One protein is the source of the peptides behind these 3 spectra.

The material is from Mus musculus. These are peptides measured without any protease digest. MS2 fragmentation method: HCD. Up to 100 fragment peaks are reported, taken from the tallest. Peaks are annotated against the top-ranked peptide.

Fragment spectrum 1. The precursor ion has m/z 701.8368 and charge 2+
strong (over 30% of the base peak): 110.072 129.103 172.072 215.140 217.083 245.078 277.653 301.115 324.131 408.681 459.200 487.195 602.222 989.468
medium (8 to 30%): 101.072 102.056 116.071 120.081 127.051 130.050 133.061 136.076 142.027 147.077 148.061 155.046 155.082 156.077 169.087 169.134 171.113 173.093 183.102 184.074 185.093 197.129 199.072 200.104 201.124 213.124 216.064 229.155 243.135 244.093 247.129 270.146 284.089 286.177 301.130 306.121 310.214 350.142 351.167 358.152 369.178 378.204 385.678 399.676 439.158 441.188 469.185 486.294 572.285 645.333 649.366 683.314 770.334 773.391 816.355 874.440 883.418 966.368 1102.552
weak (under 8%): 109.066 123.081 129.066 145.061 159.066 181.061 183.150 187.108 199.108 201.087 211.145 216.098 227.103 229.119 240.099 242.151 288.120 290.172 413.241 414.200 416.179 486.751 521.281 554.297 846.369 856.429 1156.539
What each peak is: 301.115 -> b3, 989.468 -> y8, 172.072 -> b2, 284.089 -> b3-NH3, 102.056 -> E immonium, 874.440 -> y7, 101.072 -> Q immonium, 1102.552 -> y9, 645.333 -> y5, 155.046 -> b2-NH3, 247.129 -> y2, 773.391 -> y6, 414.200 -> b4, 856.429 -> y7-H2O, 1156.539 -> b10, 229.119 -> y2-H2O
Proposed sequence: GNEIDTQNRQID
Estimated probability: 0.99
Close rivals: none found

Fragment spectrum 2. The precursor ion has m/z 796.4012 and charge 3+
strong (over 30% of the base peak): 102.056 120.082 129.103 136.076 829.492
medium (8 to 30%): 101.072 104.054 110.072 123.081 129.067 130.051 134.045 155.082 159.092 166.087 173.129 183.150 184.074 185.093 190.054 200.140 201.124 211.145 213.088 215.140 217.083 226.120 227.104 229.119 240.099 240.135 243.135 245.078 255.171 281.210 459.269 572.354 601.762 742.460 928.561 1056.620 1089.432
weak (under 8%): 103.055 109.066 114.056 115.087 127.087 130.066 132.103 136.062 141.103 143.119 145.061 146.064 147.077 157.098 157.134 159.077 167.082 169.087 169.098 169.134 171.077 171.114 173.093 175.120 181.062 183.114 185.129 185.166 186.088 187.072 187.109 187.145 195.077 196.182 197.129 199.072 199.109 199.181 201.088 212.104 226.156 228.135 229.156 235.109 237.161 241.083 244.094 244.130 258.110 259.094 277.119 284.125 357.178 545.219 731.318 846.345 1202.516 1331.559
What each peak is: 829.492 -> y8, 102.056 -> E immonium, 101.072 -> Q immonium, 742.460 -> y7, 459.269 -> y4, 572.354 -> y5, 928.561 -> y9, 104.054 -> M immonium, 1089.432 -> b9, 1056.620 -> y10, 601.762 -> b10^2, 1331.559 -> b11, 1202.516 -> b10, 846.345 -> b7, 175.120 -> y1, 731.318 -> b6, 545.219 -> b9^2
Proposed sequence: ARENEMDENLEQVSGIIGNLR
Estimated probability: 0.99
Close rivals: none found

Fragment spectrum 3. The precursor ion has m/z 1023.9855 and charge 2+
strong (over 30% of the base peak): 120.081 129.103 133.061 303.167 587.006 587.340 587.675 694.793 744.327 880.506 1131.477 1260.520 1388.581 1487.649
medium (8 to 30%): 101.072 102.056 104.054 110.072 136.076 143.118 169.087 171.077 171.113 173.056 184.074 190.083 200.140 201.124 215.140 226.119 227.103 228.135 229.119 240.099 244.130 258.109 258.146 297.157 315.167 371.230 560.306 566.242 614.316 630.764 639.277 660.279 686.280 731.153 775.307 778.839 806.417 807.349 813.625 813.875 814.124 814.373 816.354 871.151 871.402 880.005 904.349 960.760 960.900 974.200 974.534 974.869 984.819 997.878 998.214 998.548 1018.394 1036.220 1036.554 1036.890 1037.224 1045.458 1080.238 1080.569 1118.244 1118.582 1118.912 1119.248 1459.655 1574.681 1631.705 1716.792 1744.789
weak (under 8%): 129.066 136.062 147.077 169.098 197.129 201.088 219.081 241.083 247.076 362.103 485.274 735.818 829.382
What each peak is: 303.167 -> y3, 694.793 -> b11^2, 1260.520 -> b10, 1487.649 -> b12, 744.327 -> b12^2, 1388.581 -> b11, 133.061 -> y1, 1131.477 -> b9, 1744.789 -> b15, 258.146 -> SGI internal, 630.764 -> b10^2, 101.072 -> Q immonium, 190.083 -> y2, 807.349 -> b14-H2O^2, 226.119 -> VSG-H2O internal, 1018.394 -> b8, 566.242 -> b9^2, 1631.705 -> b14, 775.307 -> b6, 102.056 -> E immonium, 371.230 -> SGII internal, 560.306 -> y6, 1459.655 -> a12, 904.349 -> b7, 1574.681 -> b13, 816.354 -> b14^2, 660.279 -> b5, 244.130 -> VSG internal, 686.280 -> b11-NH3^2, 778.839 -> b13-H2O^2, 173.056 -> y2-NH3, 104.054 -> M immonium, 1716.792 -> a15, 315.167 -> QVS internal, 297.157 -> QVS-H2O internal, 735.818 -> b12-NH3^2
Proposed sequence: RENEMDENLEQVSGIIGN
Estimated probability: 0.99
Close rivals: none found

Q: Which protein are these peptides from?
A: Synaptosomal-associated protein 25 (Snap25, P60879).

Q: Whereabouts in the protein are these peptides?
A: ARENEMDENLEQVSGIIGNLR (141-161), RENEMDENLEQVSGIIGN (142-159), GNEIDTQNRQID (168-179).

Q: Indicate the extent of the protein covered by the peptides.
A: Out of 206 residues, 33; that is 16%.